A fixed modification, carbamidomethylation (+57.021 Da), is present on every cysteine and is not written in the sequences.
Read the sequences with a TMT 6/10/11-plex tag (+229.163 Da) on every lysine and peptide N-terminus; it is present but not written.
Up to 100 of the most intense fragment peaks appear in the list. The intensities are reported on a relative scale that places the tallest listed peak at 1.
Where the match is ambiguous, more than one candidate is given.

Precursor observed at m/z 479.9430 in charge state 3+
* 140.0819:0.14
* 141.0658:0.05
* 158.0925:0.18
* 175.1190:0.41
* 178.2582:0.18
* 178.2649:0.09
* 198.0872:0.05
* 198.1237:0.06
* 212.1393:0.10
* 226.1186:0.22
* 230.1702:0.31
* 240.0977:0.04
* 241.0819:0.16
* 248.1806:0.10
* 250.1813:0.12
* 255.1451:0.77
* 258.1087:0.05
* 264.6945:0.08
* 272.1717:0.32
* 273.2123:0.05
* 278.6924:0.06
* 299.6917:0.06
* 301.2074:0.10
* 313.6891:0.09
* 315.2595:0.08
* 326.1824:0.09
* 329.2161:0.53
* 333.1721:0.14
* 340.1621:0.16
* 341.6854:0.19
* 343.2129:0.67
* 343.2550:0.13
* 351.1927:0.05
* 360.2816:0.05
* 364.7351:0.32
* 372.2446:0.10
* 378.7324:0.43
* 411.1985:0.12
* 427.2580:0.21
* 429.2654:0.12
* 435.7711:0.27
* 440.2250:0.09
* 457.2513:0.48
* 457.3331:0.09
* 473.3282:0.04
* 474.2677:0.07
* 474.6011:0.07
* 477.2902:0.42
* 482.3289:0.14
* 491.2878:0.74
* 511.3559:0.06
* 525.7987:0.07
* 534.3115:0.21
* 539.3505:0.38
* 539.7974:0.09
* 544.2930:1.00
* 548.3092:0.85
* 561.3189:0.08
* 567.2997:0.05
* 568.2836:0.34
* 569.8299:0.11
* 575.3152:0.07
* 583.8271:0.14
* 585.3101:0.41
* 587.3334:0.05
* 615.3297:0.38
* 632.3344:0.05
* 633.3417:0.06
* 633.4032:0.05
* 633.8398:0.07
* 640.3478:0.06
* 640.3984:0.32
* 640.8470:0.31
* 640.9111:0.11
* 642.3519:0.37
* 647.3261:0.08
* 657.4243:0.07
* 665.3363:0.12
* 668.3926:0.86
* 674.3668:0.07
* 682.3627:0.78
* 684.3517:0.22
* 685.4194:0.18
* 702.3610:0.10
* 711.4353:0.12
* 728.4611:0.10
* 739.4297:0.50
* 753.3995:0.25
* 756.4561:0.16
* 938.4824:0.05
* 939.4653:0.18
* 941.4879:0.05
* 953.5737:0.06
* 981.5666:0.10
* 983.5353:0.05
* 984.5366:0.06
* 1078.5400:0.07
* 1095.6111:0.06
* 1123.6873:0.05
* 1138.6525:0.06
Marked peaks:
  175.1190 y1
  272.1717 y2
  343.2129 y3
  457.2513 y4
  585.3101 y5
  682.3627 y6
  341.6854 y6²⁺
  753.3995 y7
  939.4653 y9
  343.2550 b1
  250.1813 b2²⁺
  278.6924 b3²⁺
  685.4194 b4
  756.4561 b5
  378.7324 b5²⁺
  427.2580 b6²⁺
  981.5666 b7
  491.2878 b7²⁺
  1095.6111 b8
  548.3092 b8²⁺
  583.8271 b9²⁺
  158.0925 y1-NH3
  255.1451 y2-NH3
  326.1824 y3-NH3
  440.2250 y4-NH3
  568.2836 y5-NH3
  665.3363 y6-NH3
  333.1721 y6-NH3²⁺
  1078.5400 y10-NH3
  482.3289 b2-NH3
  539.3505 b3-NH3
  668.3926 b4-NH3
  739.4297 b5-NH3
  539.7974 b8-NH3²⁺
  575.3152 b9-NH3²⁺
  315.2595 a1
  657.4243 a4
  728.4611 a5
  953.5737 a7
  474.2677 precursor-NH3³⁺
  198.1237 int PQ-CO
  226.1186 int PQ
  240.0977 int GEA-H2O
  258.1087 int GEA
  340.1621 int PQN
  411.1985 int APQN
  230.1702 whole tag
  474.6011 precursor-NH3³⁺ 13C
Candidate peptides:
* LRGEAPQNAPR, very strong, 99%
Modifications: only the fixed ones | Error: +1.4 ppm | Matched intensity: 62% | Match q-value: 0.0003 | Protein's organism: Cricetulus griseus

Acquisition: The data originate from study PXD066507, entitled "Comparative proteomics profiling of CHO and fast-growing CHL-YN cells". Origin (species): Cricetulus griseus. Experimental condition: tmt channels: CHO-K1-IgG cells, CHL-YN-IgG cells, lung tissue (triplicates); fraction: 23. Proteins were proteolysed with trypsin. Fragment spectra were generated by HCD and measured on Orbitrap Fusion Lumos.